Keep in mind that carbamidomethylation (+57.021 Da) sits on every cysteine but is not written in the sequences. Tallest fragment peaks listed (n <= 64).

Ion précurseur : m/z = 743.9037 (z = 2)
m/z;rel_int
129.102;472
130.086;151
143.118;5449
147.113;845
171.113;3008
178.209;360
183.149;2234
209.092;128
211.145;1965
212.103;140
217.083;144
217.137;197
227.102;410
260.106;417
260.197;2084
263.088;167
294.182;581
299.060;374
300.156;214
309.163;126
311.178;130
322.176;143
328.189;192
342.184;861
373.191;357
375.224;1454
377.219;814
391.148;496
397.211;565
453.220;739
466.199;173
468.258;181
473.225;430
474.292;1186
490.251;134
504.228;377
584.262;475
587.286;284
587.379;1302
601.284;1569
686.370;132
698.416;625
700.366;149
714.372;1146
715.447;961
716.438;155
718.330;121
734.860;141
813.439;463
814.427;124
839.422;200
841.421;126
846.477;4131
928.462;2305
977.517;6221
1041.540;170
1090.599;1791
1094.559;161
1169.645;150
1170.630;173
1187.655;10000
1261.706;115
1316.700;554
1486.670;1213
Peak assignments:
147.11 y1
260.20 y2
375.22 y3
474.29 y4
587.38 y5
846.48 y7
977.52 y8
1090.60 y9
1187.66 y10
1316.70 y11
171.11 b2
300.16 b3
397.21 b4
129.10 y1-H2O
130.09 y1-NH3
698.42 y6-NH3
1169.65 y10-H2O
1170.63 y10-NH3
143.12 a2
183.15 internal-PL-CO
209.09 internal-EP-H2O
211.15 internal-PL
227.10 internal-EP
260.11 internal-MQ
263.09 internal-MM
328.19 internal-IVD
342.18 internal-PLM
373.19 internal-MQI
391.15 internal-MMQ
473.23 internal-PLMM
504.23 internal-LMMQ
601.28 internal-PLMMQ
714.37 internal-PLMMQI
Peptide candidates:
#1 GIEPLMMQIVDLK [very strong]
Mods: none | Formula: C66H115N15O19S2 | Calculated mass: 1485.7935 Da | Error: -0.4 ppm | Explained intensity: 82% | Backbone bonds with an ion: 10 of 12 | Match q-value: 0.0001 | Measured neutral mass: 1485.793 Da

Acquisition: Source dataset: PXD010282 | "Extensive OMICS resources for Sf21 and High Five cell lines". Species listed for the study: Spodoptera frugiperda and Trichoplusia ni. Sample details: strain: High Five; material: cells; extract: tryptic peptides, high pH reversed-phase prefractionated; method: MaxQuant Andromeda peak list, HCD FTMS. Digested with trypsin. Processing: isotope clusters collapsed and converted to charge 1; other peaks left as measured.